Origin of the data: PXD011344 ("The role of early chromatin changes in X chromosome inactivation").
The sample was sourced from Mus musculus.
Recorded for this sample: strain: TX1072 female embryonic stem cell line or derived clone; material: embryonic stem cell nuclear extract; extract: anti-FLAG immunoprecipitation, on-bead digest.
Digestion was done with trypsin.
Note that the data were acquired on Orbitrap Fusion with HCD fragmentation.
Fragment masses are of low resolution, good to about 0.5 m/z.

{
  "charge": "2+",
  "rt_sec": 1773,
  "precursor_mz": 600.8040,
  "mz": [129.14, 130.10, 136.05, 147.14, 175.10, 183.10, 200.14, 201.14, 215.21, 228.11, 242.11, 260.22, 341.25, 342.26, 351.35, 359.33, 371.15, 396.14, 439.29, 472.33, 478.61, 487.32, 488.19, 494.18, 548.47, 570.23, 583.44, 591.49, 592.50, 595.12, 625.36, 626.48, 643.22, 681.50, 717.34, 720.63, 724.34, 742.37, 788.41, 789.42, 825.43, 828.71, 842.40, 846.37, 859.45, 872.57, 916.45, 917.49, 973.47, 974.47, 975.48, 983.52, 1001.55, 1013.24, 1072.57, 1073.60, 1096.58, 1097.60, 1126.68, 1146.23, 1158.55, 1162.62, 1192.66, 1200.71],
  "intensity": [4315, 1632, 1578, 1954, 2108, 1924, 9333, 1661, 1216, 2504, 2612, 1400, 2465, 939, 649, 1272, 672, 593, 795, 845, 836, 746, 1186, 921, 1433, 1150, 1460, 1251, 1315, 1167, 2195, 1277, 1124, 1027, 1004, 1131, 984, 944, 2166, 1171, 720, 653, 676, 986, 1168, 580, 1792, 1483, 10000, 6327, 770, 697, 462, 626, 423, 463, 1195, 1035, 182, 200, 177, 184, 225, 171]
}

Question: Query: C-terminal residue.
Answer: Arginine (R)

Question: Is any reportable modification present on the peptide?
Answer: Modifications to report: none.

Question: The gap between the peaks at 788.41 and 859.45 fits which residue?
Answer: The gap comes to 71.04. The residue that fits is alanine (A), residue mass 71.04.

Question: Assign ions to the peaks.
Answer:
* 175.10 = y1 +R
* 439.29 = y3 +TY
* 625.36 = y5 +SV
* 788.41 = y6 +Y
* 859.45 = y7 +A
* 916.45 = y8 +G
* 973.47 = y9 +G
* 487.32 = y9(2+)
* 228.11 = b2 +NL
* 842.40 = y7-17
* 396.14 = b5-17
* 846.37 = b9-17
* 200.14 = a2
* 136.05 = immonium Y
* 789.42 = y6 isotope
* 974.47 = y9 isotope

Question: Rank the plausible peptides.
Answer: NLGGAYSVTYR (confidence 0.99)

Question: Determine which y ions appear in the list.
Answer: y1, y3, y5, y6, y7, y8 and y9.